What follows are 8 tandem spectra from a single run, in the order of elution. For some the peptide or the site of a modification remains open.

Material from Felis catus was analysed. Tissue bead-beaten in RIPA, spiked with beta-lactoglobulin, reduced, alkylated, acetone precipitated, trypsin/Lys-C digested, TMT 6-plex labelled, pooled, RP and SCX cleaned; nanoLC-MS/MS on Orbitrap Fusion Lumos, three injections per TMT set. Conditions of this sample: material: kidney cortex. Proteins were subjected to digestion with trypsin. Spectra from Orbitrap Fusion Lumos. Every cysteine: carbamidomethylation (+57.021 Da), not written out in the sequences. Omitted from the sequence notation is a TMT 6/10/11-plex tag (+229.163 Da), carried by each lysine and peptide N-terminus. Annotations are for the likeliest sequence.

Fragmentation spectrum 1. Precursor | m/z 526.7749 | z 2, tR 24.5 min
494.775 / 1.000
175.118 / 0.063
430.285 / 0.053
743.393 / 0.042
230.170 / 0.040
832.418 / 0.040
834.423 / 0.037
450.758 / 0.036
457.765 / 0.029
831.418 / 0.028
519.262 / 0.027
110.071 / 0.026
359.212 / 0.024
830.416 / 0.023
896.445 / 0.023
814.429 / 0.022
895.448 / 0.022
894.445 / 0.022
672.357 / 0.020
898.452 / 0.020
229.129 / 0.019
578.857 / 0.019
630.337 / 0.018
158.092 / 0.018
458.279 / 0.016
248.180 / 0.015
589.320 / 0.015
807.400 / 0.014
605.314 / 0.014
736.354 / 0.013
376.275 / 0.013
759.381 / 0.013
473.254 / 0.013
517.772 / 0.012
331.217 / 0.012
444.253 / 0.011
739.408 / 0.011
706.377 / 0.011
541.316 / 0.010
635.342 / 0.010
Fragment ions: 175.118 (y1 +R), 359.212 (b1 +E), 458.279 (b2 +V), 605.314 (b3 +M[+15.9949]), 736.354 (b4 +M), 158.092 (y1-NH3), 229.129 (y2-NH3), 630.337 (y6-CH4SO), 541.316 (b3-CH4SO), 672.357 (b4-CH4SO), 743.393 (b5-CH4SO), 814.429 (b6-CH4SO), 331.217 (a1), 430.285 (a2), 494.775 (precursor-CH4SO(2+)), 517.772 (precursor-H2O(2+)), 230.170 (tag ion)
Proposed peptide: EVM[+15.9949]MAAR 45%; else EVMM[+15.9949]AAR 45%
Positional isomers that this scan does not fully resolve.

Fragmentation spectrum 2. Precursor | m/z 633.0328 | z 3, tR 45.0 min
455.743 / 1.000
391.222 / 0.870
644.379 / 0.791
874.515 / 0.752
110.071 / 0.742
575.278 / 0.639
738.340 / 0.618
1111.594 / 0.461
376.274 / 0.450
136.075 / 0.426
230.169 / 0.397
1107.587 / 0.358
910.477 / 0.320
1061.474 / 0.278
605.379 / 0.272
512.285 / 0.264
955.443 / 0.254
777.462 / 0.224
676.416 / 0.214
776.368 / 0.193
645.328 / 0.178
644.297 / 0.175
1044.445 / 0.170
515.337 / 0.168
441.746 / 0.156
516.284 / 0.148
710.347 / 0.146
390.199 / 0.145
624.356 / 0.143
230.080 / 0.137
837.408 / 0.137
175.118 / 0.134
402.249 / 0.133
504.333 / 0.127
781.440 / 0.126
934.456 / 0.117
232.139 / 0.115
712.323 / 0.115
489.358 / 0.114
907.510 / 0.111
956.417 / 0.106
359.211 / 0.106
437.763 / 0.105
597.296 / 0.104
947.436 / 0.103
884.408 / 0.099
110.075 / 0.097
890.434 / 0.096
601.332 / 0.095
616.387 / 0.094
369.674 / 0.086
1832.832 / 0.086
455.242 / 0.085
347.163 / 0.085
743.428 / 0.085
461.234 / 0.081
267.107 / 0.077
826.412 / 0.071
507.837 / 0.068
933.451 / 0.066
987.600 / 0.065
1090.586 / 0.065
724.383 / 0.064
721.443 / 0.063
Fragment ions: 376.274 (y1 +K), 504.333 (y2 +Q), 605.379 (y3 +T), 676.416 (y4 +A), 777.462 (y5 +T), 874.515 (y6 +P), 437.763 (y6(2+)), 987.600 (y7 +L), 402.249 (b2 +AT), 515.337 (b3 +I), 644.379 (b4 +E), 781.440 (b5 +H), 391.222 (b5(2+)), 910.477 (b6 +E), 455.743 (b6(2+)), 512.285 (b7(2+) +L), 616.387 (a4), 267.107 (int(EH)), 110.071 (imm H), 230.169 (tag ion)
Proposed peptide: ATIEHELPTATQK 99%
Calculated mass: 1896.0722 Da | Mass error: +2.3 ppm

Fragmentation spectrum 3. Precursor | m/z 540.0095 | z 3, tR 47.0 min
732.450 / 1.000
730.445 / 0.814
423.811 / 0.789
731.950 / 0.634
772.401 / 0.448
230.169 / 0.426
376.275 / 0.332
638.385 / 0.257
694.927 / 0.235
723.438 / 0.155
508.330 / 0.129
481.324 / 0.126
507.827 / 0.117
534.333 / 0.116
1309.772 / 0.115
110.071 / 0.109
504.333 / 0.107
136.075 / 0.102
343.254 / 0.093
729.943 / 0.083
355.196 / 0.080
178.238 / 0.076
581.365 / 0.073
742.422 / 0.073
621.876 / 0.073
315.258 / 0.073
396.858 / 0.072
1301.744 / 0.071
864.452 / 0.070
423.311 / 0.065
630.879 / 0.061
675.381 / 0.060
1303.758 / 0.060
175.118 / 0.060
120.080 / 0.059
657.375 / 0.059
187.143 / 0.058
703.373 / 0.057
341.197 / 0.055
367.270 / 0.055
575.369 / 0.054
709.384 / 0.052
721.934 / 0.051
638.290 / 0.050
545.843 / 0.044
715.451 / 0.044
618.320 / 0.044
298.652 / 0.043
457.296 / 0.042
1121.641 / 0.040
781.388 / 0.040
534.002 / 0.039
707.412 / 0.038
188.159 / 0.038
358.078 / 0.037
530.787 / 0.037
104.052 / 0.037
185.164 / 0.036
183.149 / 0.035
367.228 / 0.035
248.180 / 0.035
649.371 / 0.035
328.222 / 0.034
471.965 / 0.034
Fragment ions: 376.275 (y1 +K), 367.270 (y2(2+) +K), 423.811 (y3(2+) +I), 481.324 (y4(2+) +D), 545.843 (y5(2+) +E), 581.365 (y6(2+) +A), 638.385 (y7(2+) +N), 343.254 (b1 +L), 457.296 (b2 +N), 657.375 (b4 +AE), 772.401 (b5 +D), 621.876 (b7(2+) +IK), 315.258 (a1), 534.002 (precursor-H2O(3+)), 534.333 (precursor-NH3(3+)), 230.169 (tag ion)
Proposed peptide: LNAEDIKK 99%
Calculated mass: 1617.0070 Da | Mass error: -0.2 ppm

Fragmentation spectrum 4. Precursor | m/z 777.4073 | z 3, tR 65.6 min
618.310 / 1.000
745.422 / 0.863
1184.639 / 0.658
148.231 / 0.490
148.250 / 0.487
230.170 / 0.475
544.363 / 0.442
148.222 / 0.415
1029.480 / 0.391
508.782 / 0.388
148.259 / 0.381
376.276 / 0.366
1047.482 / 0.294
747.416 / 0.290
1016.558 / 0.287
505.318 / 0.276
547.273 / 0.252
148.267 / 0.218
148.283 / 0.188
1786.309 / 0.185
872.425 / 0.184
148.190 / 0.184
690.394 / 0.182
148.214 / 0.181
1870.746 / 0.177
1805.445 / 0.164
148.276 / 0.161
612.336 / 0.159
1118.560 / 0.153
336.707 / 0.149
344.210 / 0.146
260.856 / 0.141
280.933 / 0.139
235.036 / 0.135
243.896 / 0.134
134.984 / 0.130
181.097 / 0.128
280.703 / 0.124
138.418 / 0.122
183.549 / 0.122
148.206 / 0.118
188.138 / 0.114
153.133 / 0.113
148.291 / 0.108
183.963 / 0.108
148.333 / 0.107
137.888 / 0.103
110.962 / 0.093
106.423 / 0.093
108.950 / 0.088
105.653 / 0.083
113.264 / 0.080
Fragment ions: 376.276 (y1 +K), 505.318 (y2 +E), 690.394 (y4 +NA), 747.416 (y5 +G), 1016.558 (y8 +PTA), 508.782 (y8(2+)), 1184.639 (y10 +PA), 547.273 (b3 +DMA), 618.310 (b4 +A), 1047.482 (b9), 1029.480 (b9-H2O), 230.170 (tag ion)
Proposed peptide: DMAAPGTSSVPAPTAGNAEK 90%
Calculated mass: 2329.1990 Da | Mass error: +0.5 ppm

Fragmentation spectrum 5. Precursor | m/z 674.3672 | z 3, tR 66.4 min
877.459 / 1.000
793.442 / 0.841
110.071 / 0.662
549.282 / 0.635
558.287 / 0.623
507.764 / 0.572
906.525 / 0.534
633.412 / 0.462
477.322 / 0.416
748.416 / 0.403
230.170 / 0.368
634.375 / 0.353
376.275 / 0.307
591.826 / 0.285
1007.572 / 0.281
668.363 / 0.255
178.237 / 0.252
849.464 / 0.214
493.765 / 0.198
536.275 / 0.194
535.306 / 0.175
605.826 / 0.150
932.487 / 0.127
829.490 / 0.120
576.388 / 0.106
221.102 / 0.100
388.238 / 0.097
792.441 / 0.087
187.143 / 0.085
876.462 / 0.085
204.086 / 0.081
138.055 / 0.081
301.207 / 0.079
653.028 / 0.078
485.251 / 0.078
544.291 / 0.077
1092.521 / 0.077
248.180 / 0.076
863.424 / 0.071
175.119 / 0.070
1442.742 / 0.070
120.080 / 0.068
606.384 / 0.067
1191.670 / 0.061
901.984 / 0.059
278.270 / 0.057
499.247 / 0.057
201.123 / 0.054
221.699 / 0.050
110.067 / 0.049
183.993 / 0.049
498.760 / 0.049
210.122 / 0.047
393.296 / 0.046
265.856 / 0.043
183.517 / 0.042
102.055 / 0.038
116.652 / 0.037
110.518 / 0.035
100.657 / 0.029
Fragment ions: 376.275 (y1 +K), 477.322 (y2 +T), 576.388 (y3 +V), 633.412 (y4 +G), 793.442 (y5 +C), 906.525 (y6 +I), 1007.572 (y7 +T), 301.207 (b1 +A), 388.238 (b2 +S), 535.306 (b3 +F), 634.375 (b4 +V), 748.416 (b5 +N), 877.459 (b6 +E), 507.764 (b7(2+) +H), 558.287 (b8(2+) +T), 498.760 (b7-H2O(2+)), 499.247 (b7-NH3(2+)), 549.282 (b8-H2O(2+)), 605.826 (b9-H2O(2+)), 606.384 (a4), 849.464 (a6), 668.363 (precursor-H2O(3+)), 201.123 (int(VT)), 102.055 (imm E), 110.071 (imm H), 120.080 (imm F), 230.170 (tag ion)
Proposed peptide: ASFVNEHTICGVTK 99%
Calculated mass: 2020.0817 Da | Mass error: -1.0 ppm

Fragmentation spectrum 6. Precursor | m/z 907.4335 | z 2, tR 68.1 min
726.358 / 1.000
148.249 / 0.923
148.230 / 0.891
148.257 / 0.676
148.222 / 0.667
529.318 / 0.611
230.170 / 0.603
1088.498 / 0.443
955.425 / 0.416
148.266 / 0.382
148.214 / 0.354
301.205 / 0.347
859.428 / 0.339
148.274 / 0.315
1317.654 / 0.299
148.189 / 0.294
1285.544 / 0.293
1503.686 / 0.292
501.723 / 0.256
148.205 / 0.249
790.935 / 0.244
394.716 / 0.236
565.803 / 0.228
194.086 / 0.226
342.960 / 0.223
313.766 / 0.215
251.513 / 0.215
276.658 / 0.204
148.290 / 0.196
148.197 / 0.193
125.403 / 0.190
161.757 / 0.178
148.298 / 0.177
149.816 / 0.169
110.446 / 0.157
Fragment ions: 726.358 (y6), 955.425 (y8 +ND), 1285.544 (y11 +QSD), 301.205 (b1 +A), 529.318 (b3 +LD), 859.428 (b6 +QSD), 1088.498 (b8 +ND), 230.170 (tag ion)
Proposed peptide: ALDQSDNDMSAVYR 90%
Calculated mass: 1812.8515 Da | Mass error: +0.5 ppm

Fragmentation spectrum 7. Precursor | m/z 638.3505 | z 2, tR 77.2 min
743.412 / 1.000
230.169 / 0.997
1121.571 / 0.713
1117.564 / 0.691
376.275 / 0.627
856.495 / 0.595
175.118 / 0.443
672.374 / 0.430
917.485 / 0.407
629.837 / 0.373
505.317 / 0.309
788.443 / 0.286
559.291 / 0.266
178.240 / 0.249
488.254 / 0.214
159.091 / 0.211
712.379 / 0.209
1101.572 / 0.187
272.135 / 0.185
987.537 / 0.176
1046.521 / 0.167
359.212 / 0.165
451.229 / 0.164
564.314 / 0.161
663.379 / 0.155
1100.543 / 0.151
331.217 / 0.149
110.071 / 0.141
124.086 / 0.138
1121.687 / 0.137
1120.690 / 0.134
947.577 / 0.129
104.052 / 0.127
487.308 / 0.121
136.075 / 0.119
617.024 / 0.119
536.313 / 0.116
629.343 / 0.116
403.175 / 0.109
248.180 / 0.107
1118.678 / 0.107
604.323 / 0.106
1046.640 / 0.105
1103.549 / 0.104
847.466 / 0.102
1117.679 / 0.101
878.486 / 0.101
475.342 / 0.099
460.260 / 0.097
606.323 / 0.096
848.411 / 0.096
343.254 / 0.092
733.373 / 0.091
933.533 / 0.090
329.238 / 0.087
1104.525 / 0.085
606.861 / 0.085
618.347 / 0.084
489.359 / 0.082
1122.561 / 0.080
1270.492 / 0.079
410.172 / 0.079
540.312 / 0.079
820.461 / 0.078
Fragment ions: 175.118 (y1 +R), 604.323 (y5), 788.443 (y7 +AL), 917.485 (y8 +E), 359.212 (b1 +E), 488.254 (b2 +E), 559.291 (b3 +A), 672.374 (b4 +L), 743.412 (b5 +A), 856.495 (b6 +L), 987.537 (b7 +M), 1101.572 (b8 +N), 272.135 (y2-NH3), 403.175 (y3-NH3), 331.217 (a1), 460.260 (a2), 629.343 (precursor-H2O(2+)), 629.837 (precursor-NH3(2+)), 104.052 (imm M), 230.169 (tag ion)
Proposed peptide: EEALALMNR 99%
Calculated mass: 1274.6856 Da | Mass error: +0.7 ppm

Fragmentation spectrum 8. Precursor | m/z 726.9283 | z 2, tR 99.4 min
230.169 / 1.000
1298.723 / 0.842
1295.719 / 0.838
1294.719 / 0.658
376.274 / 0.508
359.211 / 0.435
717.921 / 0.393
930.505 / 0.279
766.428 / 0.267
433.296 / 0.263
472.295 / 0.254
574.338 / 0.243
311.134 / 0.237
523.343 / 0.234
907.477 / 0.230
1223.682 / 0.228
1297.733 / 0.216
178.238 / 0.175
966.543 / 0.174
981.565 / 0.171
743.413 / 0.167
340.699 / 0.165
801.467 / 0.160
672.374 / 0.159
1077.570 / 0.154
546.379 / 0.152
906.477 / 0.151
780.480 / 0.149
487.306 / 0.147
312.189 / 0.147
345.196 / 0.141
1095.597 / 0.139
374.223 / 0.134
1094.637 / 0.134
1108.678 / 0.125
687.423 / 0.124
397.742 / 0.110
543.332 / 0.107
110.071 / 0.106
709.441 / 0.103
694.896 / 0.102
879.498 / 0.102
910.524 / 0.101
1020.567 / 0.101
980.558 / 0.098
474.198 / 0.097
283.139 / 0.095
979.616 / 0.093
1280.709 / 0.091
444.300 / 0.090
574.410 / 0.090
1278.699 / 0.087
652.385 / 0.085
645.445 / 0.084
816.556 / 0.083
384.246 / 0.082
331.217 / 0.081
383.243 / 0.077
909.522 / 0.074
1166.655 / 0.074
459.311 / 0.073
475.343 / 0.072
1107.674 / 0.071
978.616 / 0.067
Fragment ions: 376.274 (y1 +K), 523.343 (y2 +F), 652.385 (y3 +E), 766.428 (y4 +N), 966.543 (y6 +SI), 1166.655 (y8 +SL), 374.223 (b2 +GS), 487.306 (b3 +L), 574.338 (b4 +S), 687.423 (b5 +I), 801.467 (b6 +N), 930.505 (b7 +E), 1077.570 (b8 +F), 459.311 (a3), 717.921 (precursor-H2O(2+)), 230.169 (tag ion)
Proposed peptide: GSLSINEFK 99%
Calculated mass: 1451.8390 Da | Mass error: +2.1 ppm